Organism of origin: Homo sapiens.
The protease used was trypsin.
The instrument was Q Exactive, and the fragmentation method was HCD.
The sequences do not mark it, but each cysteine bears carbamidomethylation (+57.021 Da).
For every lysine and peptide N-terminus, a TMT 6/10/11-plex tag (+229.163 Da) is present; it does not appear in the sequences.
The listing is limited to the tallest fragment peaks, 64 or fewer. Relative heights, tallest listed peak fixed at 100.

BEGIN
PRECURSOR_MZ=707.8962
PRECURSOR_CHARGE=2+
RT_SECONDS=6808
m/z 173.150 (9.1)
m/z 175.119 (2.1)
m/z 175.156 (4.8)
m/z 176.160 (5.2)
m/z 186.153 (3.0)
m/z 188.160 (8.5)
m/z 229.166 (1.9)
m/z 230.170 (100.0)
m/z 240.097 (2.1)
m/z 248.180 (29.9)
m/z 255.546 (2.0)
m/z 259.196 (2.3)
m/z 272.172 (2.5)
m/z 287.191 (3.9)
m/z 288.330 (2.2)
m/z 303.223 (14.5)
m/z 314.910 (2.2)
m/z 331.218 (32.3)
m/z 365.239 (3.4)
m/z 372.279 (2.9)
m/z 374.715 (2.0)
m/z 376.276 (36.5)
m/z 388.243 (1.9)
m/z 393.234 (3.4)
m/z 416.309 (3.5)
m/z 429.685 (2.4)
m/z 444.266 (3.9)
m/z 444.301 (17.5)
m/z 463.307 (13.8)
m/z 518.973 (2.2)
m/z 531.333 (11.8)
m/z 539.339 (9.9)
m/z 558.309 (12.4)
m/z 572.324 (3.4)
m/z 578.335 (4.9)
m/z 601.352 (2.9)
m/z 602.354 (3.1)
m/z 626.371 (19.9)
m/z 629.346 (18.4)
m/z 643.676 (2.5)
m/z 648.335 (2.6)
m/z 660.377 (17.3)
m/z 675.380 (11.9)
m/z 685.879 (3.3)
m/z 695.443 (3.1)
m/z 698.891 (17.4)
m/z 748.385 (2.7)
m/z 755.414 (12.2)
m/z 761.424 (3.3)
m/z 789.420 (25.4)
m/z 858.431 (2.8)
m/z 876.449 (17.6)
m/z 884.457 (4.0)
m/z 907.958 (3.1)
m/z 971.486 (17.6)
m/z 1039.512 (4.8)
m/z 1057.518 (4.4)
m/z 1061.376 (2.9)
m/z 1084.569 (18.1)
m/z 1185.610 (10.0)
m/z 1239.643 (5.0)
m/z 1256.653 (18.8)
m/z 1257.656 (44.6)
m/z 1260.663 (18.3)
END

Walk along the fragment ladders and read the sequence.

The precursor ion (m/z 707.8962, charge 2+) has a neutral mass of 1413.778 Da.

y ions: C-terminus first, starting mass water plus a proton (19.018):
y1 376.276: +357.258 = K(+229.16)
y2 539.339: +163.063 = Y
y3 626.371: +87.032 = S
y4 755.414: +129.043 = E
y5 884.457: +129.043 = E
y6 971.486: +87.029 = S
y7 1084.569: +113.083 = L/I
Difference between MH+ and the last y ion: 330.22 = T with the terminal +229.16

b ions read from the N-terminal end; the starting point is a proton (1.007):
b1 331.218: +330.211 = T with the terminal +229.16
b2 444.301: +113.083 = L/I
b3 531.333: +87.032 = S
b4 660.377: +129.044 = E
b5 789.420: +129.043 = E
b6 876.449: +87.029 = S
b7 1039.512: +163.063 = Y
Spacing between the final b ion and MH+ minus water: 357.26 = K(+229.16)

The sequence assigned to this spectrum is TLSEESYK, and its computed mass is 1413.776 Da. Caveat: nothing in these steps tells L from I.

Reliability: 0.99
Peak labels: intact tag at 230.170, y1 at 376.276, b1 at 331.218, b5 at 789.420, y3 at 626.371, y7 at 1084.569, y6 at 971.486, b6 at 876.449, b2 at 444.301, precursor-H2O(2+) at 698.891, b4 at 660.377, a1 at 303.223, y4 at 755.414, b3 at 531.333, y2 at 539.339, b7 at 1039.512, y5 at 884.457, a2 at 416.309, a5 at 761.424